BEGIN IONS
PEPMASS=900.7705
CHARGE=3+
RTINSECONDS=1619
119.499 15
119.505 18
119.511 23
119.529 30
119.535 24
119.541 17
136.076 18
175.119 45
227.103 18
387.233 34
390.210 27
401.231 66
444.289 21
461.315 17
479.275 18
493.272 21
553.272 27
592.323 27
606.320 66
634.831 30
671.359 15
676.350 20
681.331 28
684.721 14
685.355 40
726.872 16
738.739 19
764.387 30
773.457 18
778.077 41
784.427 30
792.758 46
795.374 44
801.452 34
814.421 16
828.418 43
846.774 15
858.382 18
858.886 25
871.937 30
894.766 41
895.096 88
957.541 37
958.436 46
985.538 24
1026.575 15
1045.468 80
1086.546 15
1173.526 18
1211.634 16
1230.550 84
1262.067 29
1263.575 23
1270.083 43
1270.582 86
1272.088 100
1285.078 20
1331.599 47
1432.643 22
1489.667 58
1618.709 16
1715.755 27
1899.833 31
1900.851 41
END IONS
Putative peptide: (tmtpro)-RPGGEPSPEGTTGQSYNQYSQR
How sure: 0.99
Also possible: none found
PTMs: a TMTpro tag on the N-terminus | Chemical formula: C107[13C]7H175N33[15N]2O41 | Calculated monoisotopic mass: 2699.2860 Da | Error: +1.3 ppm | Intensity explained: 66% | Cleavages seen: 16 of 21 | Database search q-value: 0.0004 | From protein: Fibronectin (FN1, P02751) | Position in protein: 2426-2447 | Organism: Homo sapiens | Measured neutral mass: 2699.290 Da | Residues whose order the peaks leave open: P2-E5, P6-S7, S20-Q21
Explained peaks:
ion	m/z
imm Y	136.08
y1	175.12
internal-EP	227.10
y3	390.21
b5^2	401.23
b1	461.32
b7^2	493.27
y4	553.27
b9^2	606.32
b10^2	634.83
b11-H2O^2	676.35
y5	681.33
b11^2	685.36
b12-H2O^2	726.87
b13^2	764.39
a5	773.46
b5-NH3	784.43
y6	795.37
b5	801.45
b14^2	828.42
y15^2	858.38
y15^2 M+1	858.89
b15^2	871.94
precursor-H2O^3	894.77
precursor-NH3^3	895.10
a7	957.54
y7	958.44
b7	985.54
y8	1045.47
y9	1173.53
b9	1211.63
y10	1230.55
y11	1331.60
y12	1432.64
y13	1489.67
y14	1618.71
y15	1715.76
y17	1899.83
y17 M+1	1900.85

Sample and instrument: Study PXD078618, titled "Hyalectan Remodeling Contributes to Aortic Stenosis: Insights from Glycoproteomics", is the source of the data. The sample is from Homo sapiens. Experimental condition: material: aortic valve leaflet; extract: guanidine HCl extract, glycopeptide enriched (HILIC-Z); multiplexed groups: control valve, noncalcified and calcified regions of diseased valve, pooled reference. Digestion: trypsin. Recorded with HCD fragmentation (instrument: Orbitrap Ascend).